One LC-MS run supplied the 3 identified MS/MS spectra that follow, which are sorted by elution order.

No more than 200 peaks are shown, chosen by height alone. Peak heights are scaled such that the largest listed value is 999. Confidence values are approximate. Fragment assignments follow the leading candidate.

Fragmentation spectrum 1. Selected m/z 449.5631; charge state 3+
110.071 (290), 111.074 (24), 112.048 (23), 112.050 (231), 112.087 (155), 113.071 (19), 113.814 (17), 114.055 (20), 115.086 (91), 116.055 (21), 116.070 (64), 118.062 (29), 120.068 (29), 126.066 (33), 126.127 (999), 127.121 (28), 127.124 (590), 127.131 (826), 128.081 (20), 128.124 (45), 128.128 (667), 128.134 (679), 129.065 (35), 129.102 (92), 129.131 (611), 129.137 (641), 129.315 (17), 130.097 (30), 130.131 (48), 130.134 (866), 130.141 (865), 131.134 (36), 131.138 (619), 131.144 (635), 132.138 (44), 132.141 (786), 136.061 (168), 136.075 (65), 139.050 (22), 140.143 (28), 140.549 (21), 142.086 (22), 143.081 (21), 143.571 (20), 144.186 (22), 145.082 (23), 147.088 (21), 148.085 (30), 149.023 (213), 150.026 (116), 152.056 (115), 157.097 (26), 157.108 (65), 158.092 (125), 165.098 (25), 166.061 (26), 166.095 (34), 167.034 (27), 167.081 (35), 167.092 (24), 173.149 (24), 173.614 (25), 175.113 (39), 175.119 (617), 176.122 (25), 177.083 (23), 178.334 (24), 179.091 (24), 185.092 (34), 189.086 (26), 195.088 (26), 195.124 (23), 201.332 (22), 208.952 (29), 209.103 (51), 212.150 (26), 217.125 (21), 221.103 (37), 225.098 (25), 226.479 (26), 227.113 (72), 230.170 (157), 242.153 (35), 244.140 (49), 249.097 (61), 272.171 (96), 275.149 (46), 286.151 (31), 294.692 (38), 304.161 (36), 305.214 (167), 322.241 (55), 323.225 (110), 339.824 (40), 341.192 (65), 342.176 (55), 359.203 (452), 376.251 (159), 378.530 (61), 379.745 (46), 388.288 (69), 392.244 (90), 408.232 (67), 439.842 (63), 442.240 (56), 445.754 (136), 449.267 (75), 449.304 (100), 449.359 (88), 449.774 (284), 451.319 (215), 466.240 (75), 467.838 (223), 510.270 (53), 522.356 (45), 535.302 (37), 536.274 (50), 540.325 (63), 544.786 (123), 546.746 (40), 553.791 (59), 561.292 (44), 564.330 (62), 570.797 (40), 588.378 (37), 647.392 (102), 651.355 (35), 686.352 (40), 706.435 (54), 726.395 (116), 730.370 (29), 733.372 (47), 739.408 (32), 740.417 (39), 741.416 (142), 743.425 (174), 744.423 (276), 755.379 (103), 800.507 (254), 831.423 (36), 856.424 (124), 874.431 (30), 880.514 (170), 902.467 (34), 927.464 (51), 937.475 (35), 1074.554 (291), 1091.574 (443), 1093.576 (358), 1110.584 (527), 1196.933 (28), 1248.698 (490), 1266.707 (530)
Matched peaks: y1 (175.119), y3 (359.203), b1 (376.251), b3 (564.330), b4 (651.355), y1-H2O (157.108), y1-NH3 (158.092), y2-H2O (244.140), y3-H2O (341.192), y3-NH3 (342.176), y4-H3PO4 (442.240), b6-H3PO4^2 (445.754), imm(R-NH3) (112.087), cleaved tag (305.214), reporter ion (126.127), reporter ion (127.121), reporter ion (127.124), reporter ion (127.131), reporter ion (128.124), reporter ion (128.128), reporter ion (128.134), reporter ion (129.131), reporter ion (129.137), reporter ion (130.131), reporter ion (130.134), reporter ion (130.141), reporter ion (131.134), reporter ion (131.138), reporter ion (131.144), reporter ion (132.138), reporter ion (132.141), y1 iso1 (176.122)
Putative peptide: [TMTpro]-ATSSRT[Phospho]PSR
Estimated confidence: 90%
Close rivals: none in contention
Modifications: a TMTpro tag on the N-terminus and phosphorylation on T6 | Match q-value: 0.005 | Taxon: Mus musculus | Precursor neutral mass: 1345.667 Da

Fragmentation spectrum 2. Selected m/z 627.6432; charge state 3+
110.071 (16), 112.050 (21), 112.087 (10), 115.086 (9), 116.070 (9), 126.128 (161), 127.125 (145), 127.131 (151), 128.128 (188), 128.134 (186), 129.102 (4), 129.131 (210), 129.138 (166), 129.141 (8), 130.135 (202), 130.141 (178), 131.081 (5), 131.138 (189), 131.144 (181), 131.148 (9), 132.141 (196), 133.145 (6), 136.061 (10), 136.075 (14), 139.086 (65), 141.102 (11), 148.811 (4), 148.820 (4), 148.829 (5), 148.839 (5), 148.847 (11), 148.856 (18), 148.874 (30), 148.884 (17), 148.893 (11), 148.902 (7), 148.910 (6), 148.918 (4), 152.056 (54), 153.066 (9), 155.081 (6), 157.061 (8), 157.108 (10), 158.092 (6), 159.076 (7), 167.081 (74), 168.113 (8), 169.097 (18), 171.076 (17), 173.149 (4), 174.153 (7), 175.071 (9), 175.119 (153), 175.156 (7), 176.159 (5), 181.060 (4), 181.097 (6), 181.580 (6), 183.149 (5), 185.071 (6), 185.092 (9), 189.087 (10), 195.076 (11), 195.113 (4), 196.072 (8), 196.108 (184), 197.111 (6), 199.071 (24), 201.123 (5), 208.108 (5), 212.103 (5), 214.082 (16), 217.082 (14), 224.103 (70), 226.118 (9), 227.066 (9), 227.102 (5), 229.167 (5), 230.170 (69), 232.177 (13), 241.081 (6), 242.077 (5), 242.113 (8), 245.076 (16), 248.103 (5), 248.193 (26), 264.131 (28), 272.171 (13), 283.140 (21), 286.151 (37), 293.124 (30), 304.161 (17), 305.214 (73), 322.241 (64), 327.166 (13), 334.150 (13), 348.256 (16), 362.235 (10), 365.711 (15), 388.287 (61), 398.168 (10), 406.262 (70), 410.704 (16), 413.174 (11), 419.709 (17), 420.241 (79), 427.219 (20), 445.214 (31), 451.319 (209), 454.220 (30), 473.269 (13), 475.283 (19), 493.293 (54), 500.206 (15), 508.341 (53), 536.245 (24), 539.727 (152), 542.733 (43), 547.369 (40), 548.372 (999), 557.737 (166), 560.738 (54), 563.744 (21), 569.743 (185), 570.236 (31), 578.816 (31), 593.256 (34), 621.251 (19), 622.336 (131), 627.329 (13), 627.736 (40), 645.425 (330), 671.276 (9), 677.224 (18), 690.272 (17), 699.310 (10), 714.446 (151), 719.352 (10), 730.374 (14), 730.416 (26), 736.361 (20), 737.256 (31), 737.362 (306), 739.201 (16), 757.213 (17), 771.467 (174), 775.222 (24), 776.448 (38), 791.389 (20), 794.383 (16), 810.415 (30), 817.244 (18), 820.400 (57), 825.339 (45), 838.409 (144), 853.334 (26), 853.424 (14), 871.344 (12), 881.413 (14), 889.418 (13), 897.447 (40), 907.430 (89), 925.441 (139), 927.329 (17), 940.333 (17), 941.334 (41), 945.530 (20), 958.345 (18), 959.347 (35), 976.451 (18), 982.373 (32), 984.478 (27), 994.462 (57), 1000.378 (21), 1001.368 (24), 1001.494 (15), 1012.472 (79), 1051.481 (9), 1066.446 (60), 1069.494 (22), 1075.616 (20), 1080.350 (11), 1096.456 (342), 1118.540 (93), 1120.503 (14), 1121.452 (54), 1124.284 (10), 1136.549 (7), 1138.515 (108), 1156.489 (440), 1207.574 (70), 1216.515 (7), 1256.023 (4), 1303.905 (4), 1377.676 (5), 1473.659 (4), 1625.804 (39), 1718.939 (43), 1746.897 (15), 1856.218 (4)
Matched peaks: y1 (451.319), y2 (548.372), y3 (645.425), b1 (406.262), b2 (493.293), b3 (622.336), b4 (737.362), b5 (838.409), b6 (925.441), b7 (1012.472), b8 (1069.494), y4-H3PO4 (714.446), y5-H3PO4 (771.467), y7-H3PO4 (945.530), y7-H3PO4^2 (473.269), y11-H3PO4 (1377.676), b2-H2O (475.283), b4-H2O (719.352), b5-H2O (820.400), b6-H2O (907.430), b7-H2O (994.462), b8-H2O (1051.481), b9-H3PO4 (1138.515), a5 (810.415), a6 (897.447), a7 (984.478), int. SS-H2O (157.061), int. TS-H2O (171.076), int. SS (175.071), int. TS (189.087), int. PP (195.113), int. SE-H2O (199.071), int. SE (217.082), int. ED-H2O (227.066), int. ED (245.076), cleaved tag (305.214), reporter ion (126.128), reporter ion (127.125), reporter ion (127.131), reporter ion (128.128), reporter ion (128.134), reporter ion (129.131), reporter ion (129.138), reporter ion (129.141), reporter ion (130.135), reporter ion (130.141), reporter ion (131.138), reporter ion (131.144), reporter ion (131.148), reporter ion (132.141), reporter ion (133.145)
Putative peptide: [TMTpro]-TSEDTSSGS[Phospho]PPK[TMTpro]
Estimated confidence: 99%
Close rivals: none in contention
Modifications: a TMTpro tag on the N-terminus, phosphorylation on S9 and a TMTpro tag on K12 | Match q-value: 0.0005 | Taxon: Mus musculus | Precursor neutral mass: 1879.908 Da

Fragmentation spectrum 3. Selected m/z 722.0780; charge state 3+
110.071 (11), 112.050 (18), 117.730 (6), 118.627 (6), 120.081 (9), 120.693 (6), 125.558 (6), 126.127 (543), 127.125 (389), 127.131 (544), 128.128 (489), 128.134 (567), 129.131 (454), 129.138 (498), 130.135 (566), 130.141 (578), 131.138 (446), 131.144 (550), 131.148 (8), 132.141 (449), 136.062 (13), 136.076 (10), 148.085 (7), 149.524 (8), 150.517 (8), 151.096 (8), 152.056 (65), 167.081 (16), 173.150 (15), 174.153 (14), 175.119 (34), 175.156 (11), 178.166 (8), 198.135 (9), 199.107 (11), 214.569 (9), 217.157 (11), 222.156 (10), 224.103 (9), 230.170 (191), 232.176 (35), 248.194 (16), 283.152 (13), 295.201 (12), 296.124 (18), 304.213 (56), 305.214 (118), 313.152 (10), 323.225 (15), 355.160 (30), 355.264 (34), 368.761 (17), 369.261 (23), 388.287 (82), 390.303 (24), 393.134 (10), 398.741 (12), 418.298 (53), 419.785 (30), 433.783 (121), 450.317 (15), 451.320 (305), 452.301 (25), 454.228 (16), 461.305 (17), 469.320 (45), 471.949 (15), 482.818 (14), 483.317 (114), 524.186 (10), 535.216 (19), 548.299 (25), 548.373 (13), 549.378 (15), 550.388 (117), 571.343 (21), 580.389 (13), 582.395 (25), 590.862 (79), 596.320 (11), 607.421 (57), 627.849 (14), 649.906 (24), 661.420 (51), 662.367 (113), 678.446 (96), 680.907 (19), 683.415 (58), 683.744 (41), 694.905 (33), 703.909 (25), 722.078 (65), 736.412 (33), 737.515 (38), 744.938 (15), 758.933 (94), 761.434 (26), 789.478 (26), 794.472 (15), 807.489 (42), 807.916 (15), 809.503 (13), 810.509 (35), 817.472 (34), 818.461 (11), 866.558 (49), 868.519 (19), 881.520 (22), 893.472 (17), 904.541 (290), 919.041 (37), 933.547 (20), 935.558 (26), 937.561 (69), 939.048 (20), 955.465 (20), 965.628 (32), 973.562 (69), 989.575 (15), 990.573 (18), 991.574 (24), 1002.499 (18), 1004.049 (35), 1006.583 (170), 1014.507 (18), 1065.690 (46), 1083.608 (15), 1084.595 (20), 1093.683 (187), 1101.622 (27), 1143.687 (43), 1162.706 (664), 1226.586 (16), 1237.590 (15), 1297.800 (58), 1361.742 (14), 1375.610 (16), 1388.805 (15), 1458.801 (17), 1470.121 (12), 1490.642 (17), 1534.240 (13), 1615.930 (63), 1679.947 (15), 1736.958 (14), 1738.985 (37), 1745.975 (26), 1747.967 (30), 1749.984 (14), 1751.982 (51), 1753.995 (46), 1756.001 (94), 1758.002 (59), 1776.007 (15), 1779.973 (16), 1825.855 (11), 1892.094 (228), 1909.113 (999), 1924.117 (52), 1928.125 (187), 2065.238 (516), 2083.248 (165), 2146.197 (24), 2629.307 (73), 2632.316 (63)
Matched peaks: y1 (451.320), y2 (550.388), y3 (678.446), y4 (807.489), y5 (904.541), b1 (737.515), b1^2 (369.261), b2 (866.558), b2^2 (433.783), b3 (965.628), b3^2 (483.317), b4 (1093.683), b8^2 (807.916), y3-NH3 (661.420), y4-H2O (789.478), y6-H3PO4 (973.562), y7-H3PO4 (1101.622), b5-H3PO4 (1162.706), b7-H3PO4 (1388.805), b7-H3PO4^2 (694.905), b8-H3PO4^2 (758.933), b9-H3PO4 (1615.930), a4 (1065.690), prec^3 (722.078), int. PEQ (355.160), int. PEQV (454.228), cleaved tag (305.214), reporter ion (126.127), reporter ion (127.125), reporter ion (127.131), reporter ion (128.128), reporter ion (128.134), reporter ion (129.131), reporter ion (129.138), reporter ion (130.135), reporter ion (130.141), reporter ion (131.138), reporter ion (131.144), reporter ion (131.148), reporter ion (132.141)
Putative peptide: [TMTpro]-K[TMTpro]EVQS[Phospho]PEQVK[TMTpro]
Estimated confidence: 99%
Close rivals: none in contention
Modifications: a TMTpro tag on the N-terminus, a TMTpro tag on K1, phosphorylation on S5 and a TMTpro tag on K10 | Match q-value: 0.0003 | Taxon: Mus musculus | Precursor neutral mass: 2163.212 Da

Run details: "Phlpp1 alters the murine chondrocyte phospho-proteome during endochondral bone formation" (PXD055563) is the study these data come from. Source organism: Mus musculus. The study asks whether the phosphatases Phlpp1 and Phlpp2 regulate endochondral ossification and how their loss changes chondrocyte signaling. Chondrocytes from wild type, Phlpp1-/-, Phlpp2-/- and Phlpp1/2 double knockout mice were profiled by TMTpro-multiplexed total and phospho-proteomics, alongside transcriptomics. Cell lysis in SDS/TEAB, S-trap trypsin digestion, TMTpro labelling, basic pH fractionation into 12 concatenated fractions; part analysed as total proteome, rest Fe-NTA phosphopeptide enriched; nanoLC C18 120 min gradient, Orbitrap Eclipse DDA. The sample: material: chondrocytes; extract: phosphopeptide enriched (Fe-NTA); fraction: 02. Proteins were cut into peptides with trypsin.